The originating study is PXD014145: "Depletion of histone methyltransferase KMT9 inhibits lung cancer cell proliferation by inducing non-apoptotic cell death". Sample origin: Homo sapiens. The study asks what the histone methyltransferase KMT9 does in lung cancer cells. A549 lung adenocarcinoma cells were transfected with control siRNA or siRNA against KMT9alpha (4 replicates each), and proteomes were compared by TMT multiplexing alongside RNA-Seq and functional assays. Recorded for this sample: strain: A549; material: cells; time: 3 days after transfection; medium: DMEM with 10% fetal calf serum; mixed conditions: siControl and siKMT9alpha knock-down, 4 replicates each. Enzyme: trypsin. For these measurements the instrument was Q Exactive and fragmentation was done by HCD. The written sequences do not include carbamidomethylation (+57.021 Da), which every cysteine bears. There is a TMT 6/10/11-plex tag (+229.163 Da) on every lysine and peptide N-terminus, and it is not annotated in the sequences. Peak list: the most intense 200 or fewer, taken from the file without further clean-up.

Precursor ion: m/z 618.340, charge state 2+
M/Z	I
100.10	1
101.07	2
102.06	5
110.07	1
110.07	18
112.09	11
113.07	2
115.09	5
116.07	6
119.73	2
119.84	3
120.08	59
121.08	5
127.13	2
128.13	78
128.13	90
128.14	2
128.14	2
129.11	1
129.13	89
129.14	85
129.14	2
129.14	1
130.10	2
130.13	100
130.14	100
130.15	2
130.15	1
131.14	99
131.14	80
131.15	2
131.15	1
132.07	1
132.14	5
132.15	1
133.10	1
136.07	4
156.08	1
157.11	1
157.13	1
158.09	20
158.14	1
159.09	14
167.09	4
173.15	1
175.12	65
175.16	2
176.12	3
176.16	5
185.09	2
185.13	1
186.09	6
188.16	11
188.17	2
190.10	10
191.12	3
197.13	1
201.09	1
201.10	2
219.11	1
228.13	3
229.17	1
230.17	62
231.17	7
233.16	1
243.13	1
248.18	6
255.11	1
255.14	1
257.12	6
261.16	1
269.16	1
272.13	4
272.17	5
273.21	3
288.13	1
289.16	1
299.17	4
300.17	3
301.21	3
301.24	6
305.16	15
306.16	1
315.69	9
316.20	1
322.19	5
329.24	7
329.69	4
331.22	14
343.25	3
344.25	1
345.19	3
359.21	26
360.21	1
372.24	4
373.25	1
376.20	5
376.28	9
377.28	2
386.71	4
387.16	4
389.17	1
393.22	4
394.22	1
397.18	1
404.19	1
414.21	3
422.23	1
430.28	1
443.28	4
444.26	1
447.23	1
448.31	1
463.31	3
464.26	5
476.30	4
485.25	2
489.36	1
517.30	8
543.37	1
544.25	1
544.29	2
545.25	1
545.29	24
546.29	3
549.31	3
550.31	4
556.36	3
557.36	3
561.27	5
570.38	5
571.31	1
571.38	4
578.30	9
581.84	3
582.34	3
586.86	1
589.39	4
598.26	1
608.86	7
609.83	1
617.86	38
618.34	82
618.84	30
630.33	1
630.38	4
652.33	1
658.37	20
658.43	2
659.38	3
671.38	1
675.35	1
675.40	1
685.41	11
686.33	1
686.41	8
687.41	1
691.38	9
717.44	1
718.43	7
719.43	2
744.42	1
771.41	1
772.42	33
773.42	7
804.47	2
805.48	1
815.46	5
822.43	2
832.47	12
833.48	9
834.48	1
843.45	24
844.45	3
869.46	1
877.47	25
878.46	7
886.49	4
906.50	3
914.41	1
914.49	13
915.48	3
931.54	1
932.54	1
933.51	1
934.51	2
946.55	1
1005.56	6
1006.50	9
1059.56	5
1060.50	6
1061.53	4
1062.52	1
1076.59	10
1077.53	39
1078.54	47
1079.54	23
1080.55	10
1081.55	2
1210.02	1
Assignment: EWINAAFR
Conf.: almost certain, 99%
Other possibilities: -
Modifications: only the fixed ones; Monoisotopic mass: 1234.6661 Da; Share of listed intensity explained: 72%; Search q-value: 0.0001; Protein: Conserved oligomeric Golgi complex subunit 7 (COG7, P83436); Protein positions: 15-22; Taxon: Homo sapiens; Order not fixed by the main ion series: none
Identified fragments: Imm-E 102.06; Imm-R-NH3 112.09; Imm-F 120.08; Imm-F isotope 121.08; tag reporter 127.13; tag reporter 128.13; tag reporter 128.13; tag reporter 128.14; tag reporter 128.14; Imm-R 129.11; tag reporter 129.13; tag reporter 129.14; tag reporter 129.14; tag reporter 129.14; tag reporter 130.13; tag reporter 130.14; tag reporter 130.15; tag reporter 130.15; tag reporter 131.14; tag reporter 131.14; tag reporter 131.15; tag reporter 131.15; y1-H2O+ 157.11; y1-NH3+ 158.09; Imm-W 159.09; y1+ 175.12; y1+ isotope 176.12; NA internal 186.09; AF-CO internal 191.12; AF internal 219.11; IN internal 228.13; whole tag 230.17; whole tag isotope 231.17; NAA internal 257.12; WI-CO internal 272.17; INA internal 299.17; WI internal 300.17; y2-NH3+ 305.16; y2-NH3+ isotope 306.16; y2+ 322.19; a1+ 331.22; b1+ 359.21; b1+ isotope 360.21; y3-NH3+ 376.20; y3+ 393.22; NAAF internal 404.19; WIN internal 414.21; y4-NH3+ 447.23; y4+ 464.26; WINA internal 485.25; b2+ 545.29; b2+ isotope 546.29; y5-NH3+ 561.27; y5+ 578.30; prec-NH3++ 609.83; prec++ 618.34; prec++ isotope 618.84; a3+ 630.38; b3+ 658.37; b3+ isotope 659.38; y6+ 691.38; a4+ 744.42; b4+ 772.42; b4+ isotope 773.42; a5+ 815.46; b5+ 843.45; b5+ isotope 844.45; y7+ 877.47; y7+ isotope 878.46; a6+ 886.49; b6+ 914.49
Likely interfering peptide: AAALEFLNR, charge 2, m/z 617.36; its peaks: y2+ 289.16; b2+ 372.24; b3+ 443.28; y4+ 549.31; b4+ 556.36; b5+ 685.41; b6+ 832.47; y8+ 933.51